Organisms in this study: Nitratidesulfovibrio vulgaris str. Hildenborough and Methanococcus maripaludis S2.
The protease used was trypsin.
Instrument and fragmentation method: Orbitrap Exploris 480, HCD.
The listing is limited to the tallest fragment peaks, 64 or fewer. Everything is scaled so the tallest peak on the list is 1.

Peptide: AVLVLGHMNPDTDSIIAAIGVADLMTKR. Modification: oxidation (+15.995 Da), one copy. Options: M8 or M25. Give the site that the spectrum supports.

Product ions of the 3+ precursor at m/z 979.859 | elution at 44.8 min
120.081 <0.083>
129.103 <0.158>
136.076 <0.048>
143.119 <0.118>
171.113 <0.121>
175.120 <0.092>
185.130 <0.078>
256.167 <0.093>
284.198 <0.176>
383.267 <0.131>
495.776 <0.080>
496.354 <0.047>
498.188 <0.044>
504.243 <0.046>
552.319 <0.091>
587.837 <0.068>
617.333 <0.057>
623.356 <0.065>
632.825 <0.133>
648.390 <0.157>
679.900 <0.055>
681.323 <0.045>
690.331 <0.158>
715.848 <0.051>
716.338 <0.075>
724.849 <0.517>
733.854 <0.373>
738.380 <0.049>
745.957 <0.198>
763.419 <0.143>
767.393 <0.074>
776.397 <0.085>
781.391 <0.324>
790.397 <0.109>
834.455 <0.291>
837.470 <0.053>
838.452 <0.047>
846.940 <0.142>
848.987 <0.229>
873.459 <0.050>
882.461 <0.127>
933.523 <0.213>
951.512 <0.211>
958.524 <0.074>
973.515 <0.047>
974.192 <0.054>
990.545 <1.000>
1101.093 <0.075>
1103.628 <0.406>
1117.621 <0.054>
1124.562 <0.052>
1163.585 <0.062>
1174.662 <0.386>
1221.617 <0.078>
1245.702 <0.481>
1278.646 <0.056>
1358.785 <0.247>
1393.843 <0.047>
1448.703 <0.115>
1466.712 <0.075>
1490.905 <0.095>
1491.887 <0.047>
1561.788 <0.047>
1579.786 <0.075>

Take y(9) at 990.545, y(10) at 1103.628 and y(12) at 1245.702: this evidence fits M8 and not M25. Result: site M8, AVLVLGHM[Oxidation]NPDTDSIIAAIGVADLMTKR.

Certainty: 99%
Peak assignments: y(9) (990.545), b(14)-H2O++ (724.849), y(12) (1245.702), y(10) (1103.628), y(11) (1174.662), b(14)++ (733.854), b(15)-H2O++ (781.391), y(7) (834.455), y(13) (1358.785), y(8) (933.523), b(9) (951.512), b(3) (284.198), y(5) (648.390), y(6) (763.419), b(16)++ (846.940), b(12)++ (632.825), b(4) (383.267), b(17)++ (882.461), b(2) (171.113), a(2) (143.119), b(14)-H2O (1448.703), b(15)++ (790.397), IAA internal (256.167), y(1) (175.120), y(10)++ (552.319), y(9)++ (495.776), y(23)++ (1221.617), IA internal (185.130), b(14) (1466.712), b(15) (1579.786), precursor-CH4SO+++ (958.524), y(11)++ (587.837), y(12)++ (623.356), b(11) (1163.585), y(13)++ (679.900), precursor-NH3+++ (974.192), b(8) (837.470), b(17)-H2O++ (873.459), b(15)-H2O (1561.788), y(9)-NH3 (973.515), b(5) (496.354)